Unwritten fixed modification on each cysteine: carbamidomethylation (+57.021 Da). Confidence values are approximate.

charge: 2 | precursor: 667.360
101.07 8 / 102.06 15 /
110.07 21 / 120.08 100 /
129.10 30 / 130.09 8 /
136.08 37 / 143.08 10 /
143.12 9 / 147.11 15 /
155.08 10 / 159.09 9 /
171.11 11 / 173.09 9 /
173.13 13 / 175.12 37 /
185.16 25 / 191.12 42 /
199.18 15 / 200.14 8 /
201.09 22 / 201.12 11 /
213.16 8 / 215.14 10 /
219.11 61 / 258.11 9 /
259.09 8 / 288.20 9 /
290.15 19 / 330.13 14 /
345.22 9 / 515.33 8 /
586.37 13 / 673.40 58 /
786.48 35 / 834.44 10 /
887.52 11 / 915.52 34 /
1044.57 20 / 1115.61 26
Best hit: FAAEEISAQVLR
Conf.: 99%
PTMs: none
Formula: C59H96N16O19
Backbone bonds with an ion: 9 of 11
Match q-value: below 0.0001
Source protein: Chaperone protein DnaK (dnaK, G9FI63)
Position in protein: 109-120
Taxon: Phaeocystis antarctica
Order taken from the database: F1-A2, Q9-V10
Fragment matches:
  120.08 imm(F)
  219.11 b2
  673.40 y6
  191.12 a2
  175.12 y1
  786.48 y7
  915.52 y8
  1115.61 y10
  185.16 int(VL-CO)
  201.09 int(AE)
  1044.57 y9
  290.15 b3
  102.06 imm(E)
  330.13 int(AEE)
  586.37 y5
  173.13 int(IS-CO)
  201.12 int(IS)
  143.08 int(AA)
  288.20 y2
  173.09 int(AE-CO)
  101.07 imm(Q)
  213.16 int(VL)
  515.33 y4
  259.09 int(EE)

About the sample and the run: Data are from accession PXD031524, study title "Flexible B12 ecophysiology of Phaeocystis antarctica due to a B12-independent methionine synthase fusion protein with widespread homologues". Source organism: Phaeocystis antarctica. The digestion used trypsin. Instrument for these spectra: Q Exactive.